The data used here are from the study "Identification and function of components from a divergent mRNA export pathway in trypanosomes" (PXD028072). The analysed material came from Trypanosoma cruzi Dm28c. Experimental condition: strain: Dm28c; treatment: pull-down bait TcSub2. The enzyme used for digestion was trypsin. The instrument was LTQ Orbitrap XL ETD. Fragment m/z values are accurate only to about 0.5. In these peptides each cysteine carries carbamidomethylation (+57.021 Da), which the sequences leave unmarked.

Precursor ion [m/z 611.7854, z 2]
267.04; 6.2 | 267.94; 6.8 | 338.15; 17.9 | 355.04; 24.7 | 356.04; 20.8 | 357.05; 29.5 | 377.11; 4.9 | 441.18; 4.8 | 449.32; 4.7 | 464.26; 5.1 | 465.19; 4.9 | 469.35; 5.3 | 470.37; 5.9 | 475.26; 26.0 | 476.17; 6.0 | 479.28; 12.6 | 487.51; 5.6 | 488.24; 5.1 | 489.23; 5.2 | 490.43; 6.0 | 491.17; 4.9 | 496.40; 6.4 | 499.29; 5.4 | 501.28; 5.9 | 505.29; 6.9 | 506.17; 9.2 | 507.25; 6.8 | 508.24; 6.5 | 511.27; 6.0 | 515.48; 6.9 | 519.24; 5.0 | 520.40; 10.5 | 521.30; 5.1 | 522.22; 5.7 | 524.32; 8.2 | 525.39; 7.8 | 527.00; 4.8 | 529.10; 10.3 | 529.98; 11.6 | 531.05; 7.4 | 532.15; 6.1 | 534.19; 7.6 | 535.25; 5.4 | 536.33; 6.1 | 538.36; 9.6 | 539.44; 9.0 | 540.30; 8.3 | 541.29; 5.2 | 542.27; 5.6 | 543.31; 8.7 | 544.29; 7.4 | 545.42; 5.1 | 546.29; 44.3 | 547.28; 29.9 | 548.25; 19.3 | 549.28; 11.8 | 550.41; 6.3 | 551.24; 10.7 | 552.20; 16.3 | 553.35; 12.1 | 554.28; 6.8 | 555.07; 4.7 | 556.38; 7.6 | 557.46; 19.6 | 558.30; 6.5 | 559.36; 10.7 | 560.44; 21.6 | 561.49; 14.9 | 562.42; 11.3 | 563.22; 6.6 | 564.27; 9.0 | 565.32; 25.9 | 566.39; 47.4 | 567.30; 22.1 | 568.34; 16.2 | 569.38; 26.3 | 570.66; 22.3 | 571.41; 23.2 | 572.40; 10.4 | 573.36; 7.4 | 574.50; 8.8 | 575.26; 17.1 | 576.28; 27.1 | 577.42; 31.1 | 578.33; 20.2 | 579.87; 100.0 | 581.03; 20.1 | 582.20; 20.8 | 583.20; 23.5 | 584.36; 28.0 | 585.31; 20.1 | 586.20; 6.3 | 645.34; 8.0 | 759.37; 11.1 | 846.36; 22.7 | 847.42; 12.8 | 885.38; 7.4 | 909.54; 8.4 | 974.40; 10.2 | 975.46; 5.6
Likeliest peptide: M[+15.9949]TQSNVAHYR (confidence 99%)
Modifications: oxidation on M1 | Theoretical neutral mass: 1221.5561 Da | Error: +0.2 ppm | Share of listed intensity explained: 15% | Cleavages seen: 8 of 9 | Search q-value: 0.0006 | Protein match: Transmembrane protein, conserved (TCDM_00956, V5BVE6) | Position in protein: 845-854 | Measured neutral mass: 1221.556 Da | Residues the ladder does not order: Y9-R10
Peak assignments: 338.15 (y2) | 377.11 (b3) | 464.26 (b4) | 475.26 (y3) | 476.17 (y3 iso1) | 538.36 (y9^2+) | 546.29 (y4) | 645.34 (y5) | 759.37 (y6) | 846.36 (y7) | 847.42 (y7 iso1) | 885.38 (b8) | 974.40 (y8) | 975.46 (y8 iso1)